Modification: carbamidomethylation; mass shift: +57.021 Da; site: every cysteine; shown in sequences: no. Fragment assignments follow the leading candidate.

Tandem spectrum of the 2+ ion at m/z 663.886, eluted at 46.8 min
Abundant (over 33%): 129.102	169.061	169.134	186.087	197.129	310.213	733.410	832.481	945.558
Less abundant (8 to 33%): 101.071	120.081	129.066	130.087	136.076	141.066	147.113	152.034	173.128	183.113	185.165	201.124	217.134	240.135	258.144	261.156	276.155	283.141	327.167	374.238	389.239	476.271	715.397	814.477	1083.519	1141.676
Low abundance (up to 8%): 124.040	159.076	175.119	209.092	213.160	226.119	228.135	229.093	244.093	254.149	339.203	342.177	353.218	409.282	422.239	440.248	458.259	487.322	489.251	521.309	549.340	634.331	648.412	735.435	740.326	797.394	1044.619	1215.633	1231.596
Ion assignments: y7 (733.410); y9 (945.558); b2 (186.087); int(PVL) (310.213); y8 (832.481); y1-18 (129.102); b2-17 (169.061); y4 (476.271); y11 (1141.676); y1 (147.113); y2-18 (258.144); y7-18 (715.397); y1-17 (130.087); y2 (276.155); b3 (283.141); y8-18 (814.477); y3 (389.239); imm Q (101.071); y10 (1044.619); int(PVLV) (409.282); y4-18 (458.259)
Best match: GQPVLVGTVSIEK
Estimated confidence: very high
Lower-ranked matches: none found
Modifications: none; Calculated monoisotopic mass: 1325.7555 Da; Bonds covered: 9 of 12; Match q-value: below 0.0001; Order taken from the database: G1-Q2, G7-V9

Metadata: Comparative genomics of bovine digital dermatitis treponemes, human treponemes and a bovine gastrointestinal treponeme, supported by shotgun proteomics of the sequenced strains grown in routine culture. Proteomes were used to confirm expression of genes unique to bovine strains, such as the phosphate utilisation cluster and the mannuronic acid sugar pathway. Conditions of this sample: material: cell pellet. Protease used: trypsin. The spectra were recorded on Q Exactive.